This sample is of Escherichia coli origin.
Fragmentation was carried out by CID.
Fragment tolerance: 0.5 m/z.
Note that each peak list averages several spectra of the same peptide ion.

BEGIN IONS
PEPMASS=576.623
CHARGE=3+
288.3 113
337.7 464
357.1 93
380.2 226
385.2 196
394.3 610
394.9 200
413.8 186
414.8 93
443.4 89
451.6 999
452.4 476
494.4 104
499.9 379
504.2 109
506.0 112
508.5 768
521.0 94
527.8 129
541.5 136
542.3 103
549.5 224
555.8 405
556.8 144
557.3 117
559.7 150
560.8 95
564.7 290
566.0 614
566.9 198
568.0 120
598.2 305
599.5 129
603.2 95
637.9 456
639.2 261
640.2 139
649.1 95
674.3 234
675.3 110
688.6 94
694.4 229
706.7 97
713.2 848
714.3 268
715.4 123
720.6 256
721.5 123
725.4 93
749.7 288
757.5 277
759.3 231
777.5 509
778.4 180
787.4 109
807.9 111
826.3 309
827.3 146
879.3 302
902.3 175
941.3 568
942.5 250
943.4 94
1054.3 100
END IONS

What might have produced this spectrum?
ITHHNALDLDM[Oxidation]YLR
Match confidence: secure, 99%

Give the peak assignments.
337.7 b6++
357.1 y5++
394.3 b7++
413.8 y6++
451.6 b8++
508.5 b9++
527.8 y8++
566.0 b10++
598.2 y4
603.2 b5
639.2 b11++
674.3 b6
675.3 b6 13C
713.2 y5
714.3 y5 13C
757.5 y12++
777.5 b13++
787.4 b7
807.9 y13++
826.3 y6
827.3 y6 13C
902.3 b8
941.3 y7